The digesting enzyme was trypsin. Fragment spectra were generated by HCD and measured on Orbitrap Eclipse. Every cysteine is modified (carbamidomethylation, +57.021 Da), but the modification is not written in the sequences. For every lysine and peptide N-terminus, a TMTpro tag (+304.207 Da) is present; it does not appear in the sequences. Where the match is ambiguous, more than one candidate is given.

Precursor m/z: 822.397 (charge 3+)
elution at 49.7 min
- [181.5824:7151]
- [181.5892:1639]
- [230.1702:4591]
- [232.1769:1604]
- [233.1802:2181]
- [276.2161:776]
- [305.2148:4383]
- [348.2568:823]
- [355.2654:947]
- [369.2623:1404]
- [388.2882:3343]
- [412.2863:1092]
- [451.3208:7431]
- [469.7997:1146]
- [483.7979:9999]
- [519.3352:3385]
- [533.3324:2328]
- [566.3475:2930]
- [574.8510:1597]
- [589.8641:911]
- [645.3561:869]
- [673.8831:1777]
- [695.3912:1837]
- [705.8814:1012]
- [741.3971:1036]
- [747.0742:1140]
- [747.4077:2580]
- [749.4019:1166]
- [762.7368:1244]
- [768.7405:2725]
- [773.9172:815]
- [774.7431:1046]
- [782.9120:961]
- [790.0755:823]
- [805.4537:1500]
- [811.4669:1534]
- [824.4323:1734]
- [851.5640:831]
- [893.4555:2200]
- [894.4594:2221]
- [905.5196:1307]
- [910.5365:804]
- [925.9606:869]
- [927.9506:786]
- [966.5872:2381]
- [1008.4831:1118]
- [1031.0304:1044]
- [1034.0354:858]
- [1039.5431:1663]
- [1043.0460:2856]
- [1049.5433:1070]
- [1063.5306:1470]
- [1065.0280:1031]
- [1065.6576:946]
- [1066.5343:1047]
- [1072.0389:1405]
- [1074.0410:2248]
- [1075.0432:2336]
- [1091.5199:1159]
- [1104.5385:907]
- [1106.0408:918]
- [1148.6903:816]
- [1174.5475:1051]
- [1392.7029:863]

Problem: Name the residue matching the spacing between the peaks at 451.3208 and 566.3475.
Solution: They sit 115.0267 apart, and that matches aspartate (D) (residue mass 115.0269).

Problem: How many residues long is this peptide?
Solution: Residues: 12.

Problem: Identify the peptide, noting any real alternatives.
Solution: KNDVM[+15.9949]M[+15.9949]DS[+79.9663]EEDK (0.99)

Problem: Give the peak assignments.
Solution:
305.21 → cleaved tag
369.26 → b1^2
451.32 → y1
483.80 → b3^2
533.33 → b4^2
566.35 → y2
695.39 → y3
824.43 → y4
851.56 → b2
893.46 → y5-H3PO4
894.46 → y5-H3PO4 iso1
966.59 → b3
1008.48 → y6-H3PO4
1065.66 → b4
1148.69 → b5-CH4SO